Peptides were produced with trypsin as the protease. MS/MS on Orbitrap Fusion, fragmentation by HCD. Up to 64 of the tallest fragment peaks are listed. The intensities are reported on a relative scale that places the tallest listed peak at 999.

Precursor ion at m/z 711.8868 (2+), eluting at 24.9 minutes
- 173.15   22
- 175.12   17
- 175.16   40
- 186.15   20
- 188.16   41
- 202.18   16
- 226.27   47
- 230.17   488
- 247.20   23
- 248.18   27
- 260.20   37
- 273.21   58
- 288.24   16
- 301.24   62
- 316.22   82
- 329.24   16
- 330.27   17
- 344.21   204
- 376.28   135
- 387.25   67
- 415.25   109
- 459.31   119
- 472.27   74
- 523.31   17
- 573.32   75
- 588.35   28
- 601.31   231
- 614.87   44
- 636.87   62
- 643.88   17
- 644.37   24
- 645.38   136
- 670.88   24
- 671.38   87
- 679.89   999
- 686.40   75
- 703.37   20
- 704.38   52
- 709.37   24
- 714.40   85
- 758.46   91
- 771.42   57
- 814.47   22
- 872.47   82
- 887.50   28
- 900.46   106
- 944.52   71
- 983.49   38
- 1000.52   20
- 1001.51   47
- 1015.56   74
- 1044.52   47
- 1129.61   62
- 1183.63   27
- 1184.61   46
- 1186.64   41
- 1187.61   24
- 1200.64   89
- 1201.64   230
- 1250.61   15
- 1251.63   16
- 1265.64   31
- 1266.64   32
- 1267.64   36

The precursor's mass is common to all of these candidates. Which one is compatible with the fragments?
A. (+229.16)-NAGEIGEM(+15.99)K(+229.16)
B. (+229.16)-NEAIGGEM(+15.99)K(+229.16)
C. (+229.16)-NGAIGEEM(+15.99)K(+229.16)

A, i.e. (+229.16)-NAGEIGEM(+15.99)K(+229.16).

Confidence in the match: confident
Fragment ions: 376.28 y1+, 523.31 y2+, 709.37 y4+, 344.21 b1+, 415.25 b2+, 472.27 b3+, 601.31 b4+, 714.40 b5+, 771.42 b6+, 900.46 b7+, 459.31 y2-CH4SO+, 588.35 y3-CH4SO+, 645.38 y4-CH4SO+, 758.46 y5-CH4SO+, 887.50 y6-CH4SO+, 944.52 y7-CH4SO+, 1015.56 y8-CH4SO+, 316.22 a1+, 387.25 a2+, 573.32 a4+, 686.40 a5+, 872.47 a7+, 679.89 parent-CH4SO++, 703.37 parent-NH3++, 230.17 cleaved tag